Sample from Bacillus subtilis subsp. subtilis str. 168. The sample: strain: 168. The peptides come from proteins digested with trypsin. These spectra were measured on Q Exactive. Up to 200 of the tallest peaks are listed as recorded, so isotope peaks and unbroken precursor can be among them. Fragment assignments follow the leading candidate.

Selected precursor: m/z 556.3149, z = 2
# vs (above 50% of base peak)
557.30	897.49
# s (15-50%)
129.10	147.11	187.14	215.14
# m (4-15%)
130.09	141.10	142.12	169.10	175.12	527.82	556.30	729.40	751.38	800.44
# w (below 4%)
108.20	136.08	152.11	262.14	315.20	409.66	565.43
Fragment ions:
- 147.11: y1
- 315.20: y3
- 729.40: y7
- 800.44: y8
- 897.49: y9
- 215.14: b2
- 129.10: y1-H2O
- 130.09: y1-NH3
- 187.14: a2
- 141.10: int. PA-CO
- 169.10: int. PA
Peptide: LTPAGSRNPAK
Estimated probability: 0.99
Modifications: none; Chemical formula: C47H82N16O15; Monoisotopic mass: 1110.6146 Da; Precursor error: +0.6 ppm; Matched intensity: 66%; Bonds covered: 5 of 10; Measured neutral mass: 1110.615 Da; Residues whose order the peaks leave open: L1-T2, G5-N8, P9-A10